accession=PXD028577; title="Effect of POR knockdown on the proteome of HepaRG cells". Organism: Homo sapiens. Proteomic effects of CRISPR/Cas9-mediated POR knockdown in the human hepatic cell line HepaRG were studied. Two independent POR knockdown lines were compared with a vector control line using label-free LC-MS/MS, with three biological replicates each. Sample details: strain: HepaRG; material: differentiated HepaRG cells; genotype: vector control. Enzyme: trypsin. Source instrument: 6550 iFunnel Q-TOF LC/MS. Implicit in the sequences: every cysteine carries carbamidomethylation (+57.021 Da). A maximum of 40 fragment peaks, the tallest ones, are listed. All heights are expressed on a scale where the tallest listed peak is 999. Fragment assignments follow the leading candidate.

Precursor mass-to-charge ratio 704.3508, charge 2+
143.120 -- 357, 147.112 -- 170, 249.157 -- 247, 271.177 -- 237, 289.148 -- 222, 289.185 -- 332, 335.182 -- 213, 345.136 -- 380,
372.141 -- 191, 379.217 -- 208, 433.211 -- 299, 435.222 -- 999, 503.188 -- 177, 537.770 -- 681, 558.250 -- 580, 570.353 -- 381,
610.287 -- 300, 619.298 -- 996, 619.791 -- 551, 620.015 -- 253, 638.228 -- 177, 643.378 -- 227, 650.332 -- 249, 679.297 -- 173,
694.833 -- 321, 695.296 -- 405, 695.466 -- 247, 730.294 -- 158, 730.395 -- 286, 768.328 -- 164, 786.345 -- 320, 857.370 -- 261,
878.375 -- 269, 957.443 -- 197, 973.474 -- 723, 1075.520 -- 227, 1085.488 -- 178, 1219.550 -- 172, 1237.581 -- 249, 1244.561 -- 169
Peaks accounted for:
- 147.112: y1
- 289.185: y3
- 570.353: y6
- 730.395: y7
- 973.474: y9
- 537.770: y10^2
- 1237.581: y11
- 619.298: y11^2
- 435.222: b4
- 271.177: y3-H2O
- 610.287: y11-H2O^2
- 1244.561: b12-NH3
- 143.120: a2
- 345.136: internal TQD
Proposed sequence: AVYTQDCPLAAAK (confidence 0.99)
Formula: C61H98N16O20S | Mass error: +0.5 ppm | From protein: Alanine--tRNA ligase, cytoplasmic (AARS1, P49588) | Protein's organism: Homo sapiens | Precursor neutral mass: 1406.687 Da | Residues whose order the peaks leave open: A1-V2, Q5-D6, P8-A10